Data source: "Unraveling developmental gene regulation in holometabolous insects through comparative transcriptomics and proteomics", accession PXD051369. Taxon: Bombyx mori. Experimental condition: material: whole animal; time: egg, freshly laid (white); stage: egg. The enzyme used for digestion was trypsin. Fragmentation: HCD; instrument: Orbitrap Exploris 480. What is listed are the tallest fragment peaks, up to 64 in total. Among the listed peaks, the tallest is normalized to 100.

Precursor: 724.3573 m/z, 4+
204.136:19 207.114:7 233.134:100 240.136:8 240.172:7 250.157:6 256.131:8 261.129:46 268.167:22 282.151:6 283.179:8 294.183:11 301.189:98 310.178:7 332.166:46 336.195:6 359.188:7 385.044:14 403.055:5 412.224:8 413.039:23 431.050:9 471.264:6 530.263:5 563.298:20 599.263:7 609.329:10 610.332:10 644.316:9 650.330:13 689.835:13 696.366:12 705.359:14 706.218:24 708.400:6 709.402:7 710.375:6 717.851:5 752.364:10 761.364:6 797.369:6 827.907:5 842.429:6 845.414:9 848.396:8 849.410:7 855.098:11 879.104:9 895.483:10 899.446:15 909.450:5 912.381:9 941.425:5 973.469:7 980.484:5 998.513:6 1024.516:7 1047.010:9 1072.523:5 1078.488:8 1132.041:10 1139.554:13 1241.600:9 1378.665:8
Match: M(ox)IAPTSK(cam)FYQYIHDQVGHGAFEPGK [good]
Modifications: oxidation on M1 and carbamidomethylation on K7
Molecular formula: C132H192N34O38S
Theoretical neutral mass: 2893.3857 Da
Explained intensity: 55%
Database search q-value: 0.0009
Species: Bombyx mori
Neutral mass: 2893.400 Da
Residues whose order the peaks leave open: M1-I2, P4-T5, Y9-Q10, Y11-I12, D14-Q15, G19-E22, G24-K25
Peak assignments: 204.136 is y2, 233.134 is a2, 261.129 is b2, 268.167 is b3-CH4SO, 283.179 is y3-H2O, 301.189 is y3, 332.166 is b3, 412.224 is y4-H2O, 530.263 is b5, 689.835 is y13 2+, 705.359 is y7, 827.907 is y15 2+, 842.429 is y8, 855.098 is y22 3+, 899.446 is y9, 973.469 is y17 2+, 998.513 is y10, 1047.010 is y18 2+, 1139.554 is y19 2+, 1241.600 is y12, 1378.665 is y13